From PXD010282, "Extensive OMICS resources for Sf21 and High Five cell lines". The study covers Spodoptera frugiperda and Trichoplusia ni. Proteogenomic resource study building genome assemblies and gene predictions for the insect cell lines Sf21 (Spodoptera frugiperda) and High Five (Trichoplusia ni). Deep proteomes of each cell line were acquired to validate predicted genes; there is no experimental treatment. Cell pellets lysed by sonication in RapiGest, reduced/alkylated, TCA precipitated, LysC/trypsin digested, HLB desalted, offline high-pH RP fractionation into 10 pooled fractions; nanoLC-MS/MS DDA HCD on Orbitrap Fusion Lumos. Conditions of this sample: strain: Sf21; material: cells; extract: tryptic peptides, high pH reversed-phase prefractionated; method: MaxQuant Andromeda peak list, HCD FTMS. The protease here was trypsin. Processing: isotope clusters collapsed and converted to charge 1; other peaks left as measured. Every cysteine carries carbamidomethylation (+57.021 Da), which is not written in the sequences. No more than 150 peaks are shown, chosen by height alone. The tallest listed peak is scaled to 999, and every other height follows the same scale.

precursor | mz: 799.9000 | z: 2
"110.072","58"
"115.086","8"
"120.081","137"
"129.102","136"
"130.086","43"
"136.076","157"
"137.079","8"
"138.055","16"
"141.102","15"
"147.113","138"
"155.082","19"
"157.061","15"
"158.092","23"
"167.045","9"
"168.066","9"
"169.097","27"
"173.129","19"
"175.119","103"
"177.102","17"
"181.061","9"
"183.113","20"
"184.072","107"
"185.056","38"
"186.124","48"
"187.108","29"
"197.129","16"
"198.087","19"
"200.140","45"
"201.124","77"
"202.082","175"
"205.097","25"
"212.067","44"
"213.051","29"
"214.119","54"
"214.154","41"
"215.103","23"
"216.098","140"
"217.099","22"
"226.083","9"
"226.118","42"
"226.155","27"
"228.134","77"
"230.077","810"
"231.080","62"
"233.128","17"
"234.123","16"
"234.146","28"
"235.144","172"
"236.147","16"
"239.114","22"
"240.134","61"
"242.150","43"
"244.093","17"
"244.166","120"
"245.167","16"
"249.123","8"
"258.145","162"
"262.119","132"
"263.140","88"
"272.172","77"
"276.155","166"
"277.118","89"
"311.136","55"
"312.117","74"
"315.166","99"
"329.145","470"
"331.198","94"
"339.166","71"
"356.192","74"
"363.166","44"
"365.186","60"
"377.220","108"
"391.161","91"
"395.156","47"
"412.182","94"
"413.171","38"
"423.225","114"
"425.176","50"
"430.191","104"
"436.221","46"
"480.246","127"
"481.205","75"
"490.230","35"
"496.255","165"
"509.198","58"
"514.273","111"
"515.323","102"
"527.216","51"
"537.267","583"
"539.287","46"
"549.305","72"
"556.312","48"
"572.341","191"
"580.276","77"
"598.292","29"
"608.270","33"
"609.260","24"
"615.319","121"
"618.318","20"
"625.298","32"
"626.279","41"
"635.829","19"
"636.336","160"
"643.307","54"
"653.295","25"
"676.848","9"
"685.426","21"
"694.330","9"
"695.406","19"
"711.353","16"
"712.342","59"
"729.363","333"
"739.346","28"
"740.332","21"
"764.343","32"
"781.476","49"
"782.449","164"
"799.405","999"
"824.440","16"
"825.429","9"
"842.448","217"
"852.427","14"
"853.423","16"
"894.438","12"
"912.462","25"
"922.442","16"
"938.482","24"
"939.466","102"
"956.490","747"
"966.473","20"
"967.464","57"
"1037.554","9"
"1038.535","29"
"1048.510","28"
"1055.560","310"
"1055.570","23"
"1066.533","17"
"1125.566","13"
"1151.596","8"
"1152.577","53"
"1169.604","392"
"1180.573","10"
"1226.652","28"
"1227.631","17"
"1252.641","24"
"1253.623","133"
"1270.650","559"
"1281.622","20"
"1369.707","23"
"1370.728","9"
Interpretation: NDVTNVNINTHTTR
Est. probability: 99%
Modifications: none
Monoisotopic mass: 1597.7808 Da
Precursor error: +2.9 ppm
Matched intensity: 49%
Backbone bonds with an ion: 10 of 13
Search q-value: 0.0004
Neutral mass: 1597.785 Da
Stretches of unproven order: N1-D2, H11-T13
Assignments:
ion	m/z
b(2)	230.077
y(8)	956.490
y(11)	1270.650
b(3)	329.145
y(10)	1169.604
y(6)	729.363
y(9)	1055.560
y(7)	842.448
a(2)	202.082
int. TN	216.098
y(11)-NH3	1253.623
y(5)	615.319
y(4)	514.273
b(4)	430.191
y(1)	175.119
y(8)-NH3	939.466
int. VTN	315.166
b(4)-H2O	412.182
int. NI	228.134
int. VT	201.124
b(3)-NH3	312.117
b(2) 13C	231.080
y(6)-NH3	712.342
immonium H	110.072
b(3)-H2O	311.136
int. NV	214.119
b(6)	643.307
y(10)-NH3	1152.577
int. NV-CO	186.124
int. NI-CO	200.140
b(2)-H2O	212.067
b(6)-NH3	626.279
b(4)-NH3	413.171
b(6)-H2O	625.298
y(9)-NH3	1038.535
b(2)-NH3	213.051
y(5)-NH3	598.292
int. DV-CO	187.108
y(11)-H2O	1252.641
y(8)-H2O	938.482
int. DV	215.103
y(12)	1369.707
y(1)-NH3	158.092
int. TH	239.114
int. TN 13C	217.099
b(9)-H2O	966.473
int. VT-H2O	183.113
y(11)++	635.829
int. TN-H2O	198.087
int. VT-CO	173.129
y(7)-H2O	824.440
y(6)-H2O	711.353
b(8)-H2O	852.427
y(7)-NH3	825.429
y(9)-H2O	1037.554
y(12)-NH3++	676.848
y(10)-H2O	1151.596